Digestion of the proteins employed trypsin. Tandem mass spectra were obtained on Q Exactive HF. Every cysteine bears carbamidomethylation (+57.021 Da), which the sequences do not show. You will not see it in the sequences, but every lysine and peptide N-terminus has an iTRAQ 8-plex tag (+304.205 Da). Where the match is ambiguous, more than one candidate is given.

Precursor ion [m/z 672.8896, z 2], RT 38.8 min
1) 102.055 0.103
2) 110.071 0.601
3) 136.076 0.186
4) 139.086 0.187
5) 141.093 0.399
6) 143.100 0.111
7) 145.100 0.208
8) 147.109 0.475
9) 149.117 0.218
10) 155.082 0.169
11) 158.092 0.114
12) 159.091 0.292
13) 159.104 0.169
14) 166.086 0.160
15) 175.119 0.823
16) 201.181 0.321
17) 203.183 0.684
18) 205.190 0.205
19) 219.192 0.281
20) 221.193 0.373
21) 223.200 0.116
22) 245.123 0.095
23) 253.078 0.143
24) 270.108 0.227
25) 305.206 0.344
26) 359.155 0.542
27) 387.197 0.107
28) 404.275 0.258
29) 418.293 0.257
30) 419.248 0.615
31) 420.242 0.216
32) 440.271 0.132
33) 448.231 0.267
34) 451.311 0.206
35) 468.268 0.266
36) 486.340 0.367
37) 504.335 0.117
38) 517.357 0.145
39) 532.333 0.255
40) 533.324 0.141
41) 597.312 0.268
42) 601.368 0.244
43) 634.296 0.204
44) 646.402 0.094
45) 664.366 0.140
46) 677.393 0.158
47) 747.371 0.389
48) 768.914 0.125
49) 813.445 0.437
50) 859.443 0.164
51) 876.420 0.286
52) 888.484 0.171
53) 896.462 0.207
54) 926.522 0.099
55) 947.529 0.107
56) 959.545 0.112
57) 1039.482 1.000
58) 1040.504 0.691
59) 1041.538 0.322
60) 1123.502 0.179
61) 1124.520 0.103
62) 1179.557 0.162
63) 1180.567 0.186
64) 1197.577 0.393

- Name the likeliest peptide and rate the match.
  NIPDDVLVR (confidence 99%)

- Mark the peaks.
  175.119: y1
419.248: b1
813.445: y7
486.340: y4
532.333: b2
601.368: y5
859.443: b5
504.335: a2
158.092: y1-NH3
926.522: y8

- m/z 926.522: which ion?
  You are looking at y8 at m/z 926.522, which corresponds to the last 8 residues (IPDDVLVR), charge 1+.

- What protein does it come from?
  Dipeptidase (C7M84_020850, A0A3R7P503), residues 290 to 298.